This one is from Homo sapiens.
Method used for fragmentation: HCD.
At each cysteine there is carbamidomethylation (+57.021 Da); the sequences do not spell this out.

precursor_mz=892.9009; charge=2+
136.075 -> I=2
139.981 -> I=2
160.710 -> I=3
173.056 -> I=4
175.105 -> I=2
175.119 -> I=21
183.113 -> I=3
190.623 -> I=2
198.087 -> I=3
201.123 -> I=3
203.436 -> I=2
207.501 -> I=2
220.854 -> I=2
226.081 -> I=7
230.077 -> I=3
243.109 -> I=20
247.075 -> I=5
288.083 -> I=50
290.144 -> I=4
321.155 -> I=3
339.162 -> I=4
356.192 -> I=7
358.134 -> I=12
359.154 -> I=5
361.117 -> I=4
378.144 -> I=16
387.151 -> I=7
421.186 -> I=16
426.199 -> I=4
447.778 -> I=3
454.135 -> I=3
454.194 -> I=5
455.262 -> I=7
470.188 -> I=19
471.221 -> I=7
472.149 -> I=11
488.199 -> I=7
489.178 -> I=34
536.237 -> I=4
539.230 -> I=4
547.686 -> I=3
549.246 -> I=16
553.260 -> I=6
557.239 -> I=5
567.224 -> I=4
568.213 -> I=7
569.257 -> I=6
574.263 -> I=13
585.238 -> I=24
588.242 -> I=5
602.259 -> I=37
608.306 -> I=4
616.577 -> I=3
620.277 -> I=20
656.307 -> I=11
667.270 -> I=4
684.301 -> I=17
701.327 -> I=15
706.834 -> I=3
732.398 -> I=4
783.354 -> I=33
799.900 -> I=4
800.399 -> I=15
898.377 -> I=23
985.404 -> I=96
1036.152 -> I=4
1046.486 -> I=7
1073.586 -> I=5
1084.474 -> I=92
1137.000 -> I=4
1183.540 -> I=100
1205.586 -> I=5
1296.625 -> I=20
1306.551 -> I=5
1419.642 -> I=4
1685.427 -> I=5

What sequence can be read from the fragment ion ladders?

The precursor ion at m/z 892.9009 carries charge 2+, so its neutral mass is 1783.787 Da.

y ions, from the C-terminus, starting at water plus a proton (19.018):
y1 175.119: +156.101 = R
y2 290.144: +115.025 = D
y3 421.186: +131.042 = M
y4 549.246: +128.060 = Q
y5 620.277: +71.031 = A
y6 783.354: +163.077 = Y
y7 898.377: +115.023 = D
y8 985.404: +87.027 = S
y9 1084.474: +99.070 = V
y10 1183.540: +99.066 = V
y11 1296.625: +113.085 = L/I
Difference between MH+ and the last y ion: 488.17 = a gap (residues unknown)

From a start of one proton (1.007), the b ions read from the N-terminal end:
b2 247.075: +246.068 = a gap that fits D + M (order open)
b3 361.117: +114.042 = N
b4 489.178: +128.061 = Q
b5 602.259: +113.081 = L/I
b6 701.327: +99.068 = V
b7 800.399: +99.072 = V

The steps fix (246.068 Da)NQLVVSDYAQMDR, where a mass stands for residues that they leave open. L = Leu or Ile.

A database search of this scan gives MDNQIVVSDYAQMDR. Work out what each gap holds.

- MD: calculated 246.067, observed 246.068
Total: 1783.787 Da calculated, 1783.787 Da from the precursor.

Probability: 99%
Ion assignments: y10 = 1183.54; y8 = 985.40; y9 = 1084.47; b5 = 602.26; b4 = 489.18; y6 = 783.35; b5-NH3 = 585.24; y7 = 898.38; y1 = 175.12; y11 = 1296.63; y5 = 620.28; internal NQ = 243.11; b6-NH3 = 684.30; y3 = 421.19; y4 = 549.25; b7 = 800.40; b6 = 701.33; a5 = 574.26; internal DNQ = 358.13; b4-NH3 = 472.15; internal DNQI = 471.22; internal NQI = 356.19; internal NQIV = 455.26; b2 = 247.08; y2 = 290.14; b3 = 361.12; internal DN = 230.08; imm. Y = 136.08